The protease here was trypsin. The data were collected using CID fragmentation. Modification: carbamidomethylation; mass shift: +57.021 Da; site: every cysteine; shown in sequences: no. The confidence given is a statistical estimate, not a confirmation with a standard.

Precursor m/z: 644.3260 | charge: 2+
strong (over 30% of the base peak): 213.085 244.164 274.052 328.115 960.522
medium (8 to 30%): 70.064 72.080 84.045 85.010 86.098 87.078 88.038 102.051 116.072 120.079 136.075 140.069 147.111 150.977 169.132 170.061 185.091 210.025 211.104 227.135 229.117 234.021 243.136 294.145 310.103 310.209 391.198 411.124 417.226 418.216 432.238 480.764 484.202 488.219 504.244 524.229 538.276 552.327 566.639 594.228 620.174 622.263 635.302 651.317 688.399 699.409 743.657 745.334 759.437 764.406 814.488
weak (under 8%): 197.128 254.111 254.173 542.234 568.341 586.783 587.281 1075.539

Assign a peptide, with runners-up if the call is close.
1. DPDPVIFMEPK [90%]

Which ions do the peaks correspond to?
P immonium at 70.064 | V immonium at 72.080 | E-H2O immonium at 84.045 | L/I immonium at 86.098 | a1 at 88.038 | F immonium at 120.079 | y1 at 147.111 | PV-CO internal at 169.132 | a2 at 185.091 | PV internal at 197.128 | b2 at 213.085 | y2-NH3 at 227.135 | y2 at 244.164 | b3-H2O at 310.103 | PVI internal at 310.209 | b3 at 328.115 | y7^2 at 432.238 | y8^2 at 480.764 | y4 at 504.244 | b5 at 524.229 | y9^2 at 538.276 | parent-H2O^2 at 635.302 | y5 at 651.317 | y6 at 764.406 | y8 at 960.522 | y9 at 1075.539

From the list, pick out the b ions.
b2, b3 and b5.